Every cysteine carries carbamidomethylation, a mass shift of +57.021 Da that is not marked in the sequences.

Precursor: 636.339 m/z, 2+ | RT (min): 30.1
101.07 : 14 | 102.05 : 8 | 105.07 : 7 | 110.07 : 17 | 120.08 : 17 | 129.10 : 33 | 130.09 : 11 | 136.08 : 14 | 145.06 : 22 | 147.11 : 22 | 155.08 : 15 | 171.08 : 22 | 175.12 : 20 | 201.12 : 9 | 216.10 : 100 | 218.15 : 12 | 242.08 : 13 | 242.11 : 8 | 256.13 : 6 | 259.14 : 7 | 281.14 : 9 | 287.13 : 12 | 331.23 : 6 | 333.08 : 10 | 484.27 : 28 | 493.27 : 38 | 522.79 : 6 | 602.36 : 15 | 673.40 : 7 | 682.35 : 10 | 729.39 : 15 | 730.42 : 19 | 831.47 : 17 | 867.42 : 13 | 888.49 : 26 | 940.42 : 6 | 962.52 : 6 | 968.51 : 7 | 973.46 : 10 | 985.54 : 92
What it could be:
1) SGAAPGTGASLLNR	near certain
PTMs: none
Calculated monoisotopic mass: 1270.6630 Da
Matched intensity: 60%
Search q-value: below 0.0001
Protein match: Uncharacterized protein (PHATRDRAFT_45848, B7FYW7)
Residues: 154-167
Precursor neutral mass: 1270.663 Da
Residues whose order the peaks leave open: S1-G2, S10-N13
Ion assignments: 145.06 = b2, 155.08 = int. PG, 175.12 = y1, 201.12 = int. SL, 216.10 = b3, 256.13 = int. PGT, 259.14 = a4, 287.13 = b4, 484.27 = y10-H2O++, 493.27 = y10++, 602.36 = y5, 673.40 = y6, 730.42 = y7, 831.47 = y8, 888.49 = y9, 968.51 = y10-NH3, 985.54 = y10

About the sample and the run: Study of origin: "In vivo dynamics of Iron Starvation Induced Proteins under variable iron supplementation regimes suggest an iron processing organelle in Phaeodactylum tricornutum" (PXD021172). In terms of species, the sample is from Phaeodactylum tricornutum. Sample conditions: material: cells. Protease: trypsin. Data acquired on Q Exactive Plus.